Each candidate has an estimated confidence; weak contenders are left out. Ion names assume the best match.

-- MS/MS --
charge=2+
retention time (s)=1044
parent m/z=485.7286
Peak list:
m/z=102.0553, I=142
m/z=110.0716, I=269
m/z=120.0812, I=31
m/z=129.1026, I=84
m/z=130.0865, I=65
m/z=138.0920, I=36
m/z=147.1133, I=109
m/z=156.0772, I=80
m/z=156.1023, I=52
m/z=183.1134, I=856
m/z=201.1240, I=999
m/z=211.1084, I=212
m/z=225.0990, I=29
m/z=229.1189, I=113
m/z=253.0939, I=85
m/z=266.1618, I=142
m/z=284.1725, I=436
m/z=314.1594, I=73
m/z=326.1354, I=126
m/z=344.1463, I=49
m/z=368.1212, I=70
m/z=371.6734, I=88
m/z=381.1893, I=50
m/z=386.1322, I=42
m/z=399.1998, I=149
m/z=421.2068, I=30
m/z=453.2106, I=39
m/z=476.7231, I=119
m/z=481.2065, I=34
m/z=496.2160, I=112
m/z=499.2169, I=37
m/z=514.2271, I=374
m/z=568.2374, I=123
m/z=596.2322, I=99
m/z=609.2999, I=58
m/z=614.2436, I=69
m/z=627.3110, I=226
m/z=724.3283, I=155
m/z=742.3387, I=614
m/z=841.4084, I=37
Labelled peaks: y1 (147.1133); y2 (284.1725); y3 (399.1998); y4 (514.2271); y5 (627.3110); y5^2+ (314.1594); y6 (742.3387); y6^2+ (371.6734); y7 (841.4084); y7^2+ (421.2068); b2 (229.1189); b3 (344.1463); y1-H2O (129.1026); y1-NH3 (130.0865); y2-H2O (266.1618); y3-H2O (381.1893); y4-H2O (496.2160); y5-H2O (609.2999); y6-H2O (724.3283); b2-H2O (211.1084); b3-H2O (326.1354); a1 (102.0553); a2 (201.1240); precursor-H2O^2+ (476.7231); int. DH-CO (225.0990); int. DH (253.0939); int. DDH (368.1212); int. LDDH (481.2065); immonium H (110.0716)
ID: EVDLDDHK (0.99)
Theoretical neutral mass: 969.4403 Da
Observed mass: 969.443 Da
Order taken from the database: none

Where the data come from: The sample under study is from Danio rerio. Enzymatic digestion was performed using trypsin. Fragmentation by HCD.